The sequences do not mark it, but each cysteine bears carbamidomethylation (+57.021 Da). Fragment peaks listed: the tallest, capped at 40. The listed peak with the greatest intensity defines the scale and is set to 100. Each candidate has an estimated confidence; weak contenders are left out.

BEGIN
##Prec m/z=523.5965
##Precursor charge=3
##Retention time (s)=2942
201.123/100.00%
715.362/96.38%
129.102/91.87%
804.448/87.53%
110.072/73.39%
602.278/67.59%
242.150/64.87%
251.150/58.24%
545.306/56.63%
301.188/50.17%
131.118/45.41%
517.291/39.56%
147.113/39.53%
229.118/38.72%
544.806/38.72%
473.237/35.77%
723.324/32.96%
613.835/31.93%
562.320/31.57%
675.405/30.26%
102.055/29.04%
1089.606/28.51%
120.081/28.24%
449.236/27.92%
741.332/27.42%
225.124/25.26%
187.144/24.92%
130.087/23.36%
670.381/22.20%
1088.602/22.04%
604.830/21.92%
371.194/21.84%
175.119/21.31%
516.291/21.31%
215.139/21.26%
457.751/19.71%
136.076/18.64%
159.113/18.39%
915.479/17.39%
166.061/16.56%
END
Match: IHCTQTLLEGDGPK
Certainty: very high, 99%
Next best: none
Modifications: only the fixed ones
Chemical formula: C66H109N19O23S
Bonds covered: 7 of 13
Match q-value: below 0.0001
Source protein: Cellular retinoic acid-binding protein 1 (Crabp1, P62965)
Protein's organism: Mus musculus
Precursor neutral mass: 1567.768 Da
What each peak is:
- imm E, 102.06
- imm H, 110.07
- y1-H2O, 129.10
- y1-NH3, 130.09
- y1, 147.11
- b2, 251.15
- y3, 301.19
- y5, 473.24
- y6, 602.28
- y7, 715.36
- b6-H2O, 723.32
- b6, 741.33

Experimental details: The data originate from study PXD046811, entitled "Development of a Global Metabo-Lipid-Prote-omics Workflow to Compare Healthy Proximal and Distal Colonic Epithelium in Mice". Organism(s): Mus musculus. Conditions of this sample: genotype: wild type; health: healthy. Proteolytic enzyme: trypsin. MS2 spectra: HCD, acquired on Q Exactive HF-X.